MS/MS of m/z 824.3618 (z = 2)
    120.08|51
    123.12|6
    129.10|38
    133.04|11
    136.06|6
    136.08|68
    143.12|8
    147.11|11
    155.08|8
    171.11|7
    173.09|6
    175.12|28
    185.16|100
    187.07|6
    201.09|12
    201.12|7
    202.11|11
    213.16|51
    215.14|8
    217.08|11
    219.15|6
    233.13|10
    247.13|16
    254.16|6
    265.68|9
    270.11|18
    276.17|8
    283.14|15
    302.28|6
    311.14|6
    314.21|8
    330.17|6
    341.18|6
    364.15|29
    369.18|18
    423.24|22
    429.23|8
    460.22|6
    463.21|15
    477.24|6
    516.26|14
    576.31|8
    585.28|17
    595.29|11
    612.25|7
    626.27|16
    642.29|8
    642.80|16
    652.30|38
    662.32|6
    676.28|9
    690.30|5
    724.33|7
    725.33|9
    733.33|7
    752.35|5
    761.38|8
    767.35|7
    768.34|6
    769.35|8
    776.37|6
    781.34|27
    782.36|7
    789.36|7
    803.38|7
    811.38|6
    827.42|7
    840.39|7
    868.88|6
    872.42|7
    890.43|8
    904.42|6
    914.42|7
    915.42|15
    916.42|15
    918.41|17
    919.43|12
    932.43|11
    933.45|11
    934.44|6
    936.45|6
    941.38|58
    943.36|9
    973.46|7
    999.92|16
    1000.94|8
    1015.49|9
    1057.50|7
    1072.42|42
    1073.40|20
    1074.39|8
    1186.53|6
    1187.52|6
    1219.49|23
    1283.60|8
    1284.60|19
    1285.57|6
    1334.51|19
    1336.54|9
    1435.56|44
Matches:
1. VITDFMC(+57.02)Q(+0.98)GGDFTR (high)
Modified residues: carbamidomethylation on C7 and deamidation on Q8
Calculated mass: 1646.7069 Da
Share of listed intensity explained: 42%
Species: Ectocarpus siliculosus
Precursor neutral mass: 1646.709 Da
Fragment matches:
120.08 imm F
133.04 imm C(cam)
175.12 y1
185.16 a2
213.16 b2
276.17 y2
314.21 b3
330.17 internal ITD
364.15 internal TDF
423.24 y3
429.23 b4
477.24 internal ITDF
576.31 b5
595.29 y5
652.30 y6
781.34 y7
941.38 y8
1072.42 y9
1219.49 y10
1334.51 y11
1435.56 y12

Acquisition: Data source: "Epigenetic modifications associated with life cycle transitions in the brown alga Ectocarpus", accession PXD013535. Sample source (organism): Ectocarpus siliculosus. Digest: trypsin. Note that the data were acquired on Q Exactive HF-X with HCD fragmentation.